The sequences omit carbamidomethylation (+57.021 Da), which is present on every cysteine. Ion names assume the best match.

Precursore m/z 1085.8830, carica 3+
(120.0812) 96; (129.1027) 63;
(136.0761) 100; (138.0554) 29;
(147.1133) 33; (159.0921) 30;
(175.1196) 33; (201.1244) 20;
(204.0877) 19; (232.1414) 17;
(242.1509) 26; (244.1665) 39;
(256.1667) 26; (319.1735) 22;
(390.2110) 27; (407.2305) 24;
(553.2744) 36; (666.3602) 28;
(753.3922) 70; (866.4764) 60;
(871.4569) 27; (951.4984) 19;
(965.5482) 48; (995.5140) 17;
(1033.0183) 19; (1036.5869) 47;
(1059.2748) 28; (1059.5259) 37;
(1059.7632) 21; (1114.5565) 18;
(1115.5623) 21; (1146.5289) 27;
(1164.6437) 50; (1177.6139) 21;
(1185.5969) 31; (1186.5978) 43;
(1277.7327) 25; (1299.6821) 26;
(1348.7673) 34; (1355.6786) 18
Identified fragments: 175.12: y1; 232.14: y2; 319.17: y3; 390.21: y4; 553.27: y5; 666.36: y6; 753.39: y7; 866.48: y8; 965.55: y9; 1036.59: y10; 1164.64: y11; 1277.73: y12; 1348.77: y13; 201.12: internal LS; 242.15: internal QI; 120.08: imm F; 136.08: imm Y
Sequence: MTQIM[Oxidation]FETFNSPAMYVAIQAVLSLYASGR - tentative; else MTQIMFETFNSPAM[Oxidation]YVAIQAVLSLYASGR - doubtful; else M[Oxidation]TQIMFETFNSPAMYVAIQAVLSLYASGR - doubtful
Taxon: Bombyx mori

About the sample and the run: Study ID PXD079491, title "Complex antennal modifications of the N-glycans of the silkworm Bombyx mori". Sample source (organism): Bombyx mori. Sample details: extract: HILIC glycopeptide enrichment, trypsin in-solution digest. Digestion was done with trypsin. Run on Q Exactive HF, fragmented with HCD.